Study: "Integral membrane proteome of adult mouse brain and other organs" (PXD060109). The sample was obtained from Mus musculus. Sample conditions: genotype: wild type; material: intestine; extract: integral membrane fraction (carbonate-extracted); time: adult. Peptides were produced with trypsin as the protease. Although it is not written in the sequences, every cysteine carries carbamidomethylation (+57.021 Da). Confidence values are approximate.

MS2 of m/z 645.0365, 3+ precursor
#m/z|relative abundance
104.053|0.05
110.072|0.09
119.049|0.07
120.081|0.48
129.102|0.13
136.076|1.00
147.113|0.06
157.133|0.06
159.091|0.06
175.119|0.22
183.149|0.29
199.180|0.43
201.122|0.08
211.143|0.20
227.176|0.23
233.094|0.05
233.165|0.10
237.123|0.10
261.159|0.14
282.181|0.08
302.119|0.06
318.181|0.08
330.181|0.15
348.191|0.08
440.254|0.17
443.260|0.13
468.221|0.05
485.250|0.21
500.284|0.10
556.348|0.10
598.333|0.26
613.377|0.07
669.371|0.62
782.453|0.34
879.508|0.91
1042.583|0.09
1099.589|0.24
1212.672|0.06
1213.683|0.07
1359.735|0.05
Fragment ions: y1 +R at 175.12, y3 +FY at 485.25, y4 +L at 598.33, y5 +A at 669.37, y6 +L at 782.45, y7 +P at 879.51, y7 2+ at 440.25, y9 +GY at 1099.59, y10 +L at 1212.67, y11 +F at 1359.74, b2 +LI at 227.18, y3-NH3 at 468.22, b4-H2O at 443.26, b5-H2O at 556.35, a2 at 199.18, int. PL-CO at 183.15, int. SI at 201.12, int. PL at 211.14, int. IF-CO at 233.17, int. IF at 261.16, int. PLA at 282.18, int. FLG at 318.18, int. IFS-H2O at 330.18, int. IFS at 348.19, immonium F at 120.08, immonium Y at 136.08, y10 13C at 1213.68
Match: LIFSIFLGYPLALFYR (99%)
PTMs: none
Molecular formula: C100H145N19O20
Theoretical neutral mass: 1932.0913 Da
Error: -1.9 ppm
Backbone bonds with an ion: 10 of 15
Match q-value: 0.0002
From protein: Lysophospholipid acyltransferase 5 (Lpcat3, Q91V01)
Species: Mus musculus
Residues the ladder does not order: F3-I5, G8-Y9, F14-Y15